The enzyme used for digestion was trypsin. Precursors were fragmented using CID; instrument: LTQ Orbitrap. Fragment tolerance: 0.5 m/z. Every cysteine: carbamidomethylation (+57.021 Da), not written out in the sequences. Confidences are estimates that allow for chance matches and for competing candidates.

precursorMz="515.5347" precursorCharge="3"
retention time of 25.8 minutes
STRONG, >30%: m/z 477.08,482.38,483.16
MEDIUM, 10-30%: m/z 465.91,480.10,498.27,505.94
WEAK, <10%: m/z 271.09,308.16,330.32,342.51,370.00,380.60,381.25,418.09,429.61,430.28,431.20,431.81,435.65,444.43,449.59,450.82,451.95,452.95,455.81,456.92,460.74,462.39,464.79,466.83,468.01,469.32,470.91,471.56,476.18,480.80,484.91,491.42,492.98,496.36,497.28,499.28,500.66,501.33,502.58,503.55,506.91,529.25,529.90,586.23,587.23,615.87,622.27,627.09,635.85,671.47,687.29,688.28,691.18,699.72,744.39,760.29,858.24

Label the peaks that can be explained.
483.16 -> precursor-H3PO4(3+); 480.10 -> y9(2+); 429.61 -> y8(2+); 687.29 -> b6; 622.27 -> b12-H3PO4(2+); 464.79 -> b9-H3PO4(2+); 586.23 -> b5; 858.24 -> y8; 760.29 -> y8-H3PO4; 688.28 -> b6 iso1

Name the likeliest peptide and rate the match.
{"GHYEVTGS[Phospho]DDEAGK": "99%"}